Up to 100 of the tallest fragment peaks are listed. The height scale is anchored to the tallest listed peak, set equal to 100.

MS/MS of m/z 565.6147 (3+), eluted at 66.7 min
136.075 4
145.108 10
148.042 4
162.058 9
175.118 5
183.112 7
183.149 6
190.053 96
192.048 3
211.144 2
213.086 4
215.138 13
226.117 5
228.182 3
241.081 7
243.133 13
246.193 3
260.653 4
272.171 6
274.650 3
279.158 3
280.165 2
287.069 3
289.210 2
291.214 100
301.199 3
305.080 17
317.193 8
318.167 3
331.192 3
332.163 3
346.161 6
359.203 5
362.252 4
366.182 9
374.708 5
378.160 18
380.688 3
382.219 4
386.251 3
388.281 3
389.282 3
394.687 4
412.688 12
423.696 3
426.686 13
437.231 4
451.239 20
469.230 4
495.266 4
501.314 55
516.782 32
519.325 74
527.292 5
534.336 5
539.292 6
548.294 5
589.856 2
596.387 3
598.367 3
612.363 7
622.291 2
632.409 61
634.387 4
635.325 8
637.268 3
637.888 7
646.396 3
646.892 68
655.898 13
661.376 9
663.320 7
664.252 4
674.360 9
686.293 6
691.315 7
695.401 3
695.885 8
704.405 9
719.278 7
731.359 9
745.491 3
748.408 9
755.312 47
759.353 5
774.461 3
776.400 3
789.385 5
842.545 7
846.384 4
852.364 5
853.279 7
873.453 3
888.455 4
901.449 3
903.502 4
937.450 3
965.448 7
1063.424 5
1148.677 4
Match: [Acetyl]-M[Oxidation]DPQRS[Phospho]PLLEVK[iTRAQ4plex]
Estimated probability: 99%
Also possible: -
Modifications: acetylation on the N-terminus, oxidation on M1, phosphorylation on S6 and an iTRAQ 4-plex tag on K12
Formula: C67[13C]3H120N18[15N]O25PS
Precursor mass error: -0.6 ppm
Matched intensity: 65%
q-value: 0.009
Order taken from the database: P3-R5, E10-V11
Identified fragments: 291.214 = y1 +K[iTRAQ4plex] | 519.325 = y3 +EV | 632.409 = y4 +L | 745.491 = y5 +L | 842.545 = y6 +P | 695.885 = y10^2 | 190.053 = b1 +[Acetyl]-M[Oxidation] | 305.080 = b2 +D | 686.293 = b5 +PQR | 1063.424 = b8 +S[Phospho]PL | 501.314 = y3-H2O | 534.336 = y8-H3PO4^2 | 598.367 = y9-H3PO4^2 | 646.892 = y10-H3PO4^2 | 704.405 = y11-H3PO4^2 | 241.081 = b2-CH4SO | 287.069 = b2-H2O | 622.291 = b5-CH4SO | 755.312 = b6-H3PO4 | 378.160 = b6-H3PO4^2 | 852.364 = b7-H3PO4 | 426.686 = b7-H3PO4^2 | 965.448 = b8-H3PO4 | 162.058 = a1 | 183.149 = int PL-CO | 211.144 = int PL | 213.086 = int DP | 215.138 = int LE-CO | 226.117 = int PQ | 243.133 = int LE | 382.219 = int PQR | 759.353 = int PQRS[Phospho]PL | 145.108 = cleaved tag

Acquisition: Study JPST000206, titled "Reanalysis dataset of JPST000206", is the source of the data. The sample is from Homo sapiens. Conditions of this sample: strain: HCT116; material: cells; extract: IMAC phosphopeptide enrichment; itraq mix: metastatic clone (116, 117) and non-metastatic parent clone (114, 115). Protease: trypsin. Instrument: LTQ Orbitrap Velos.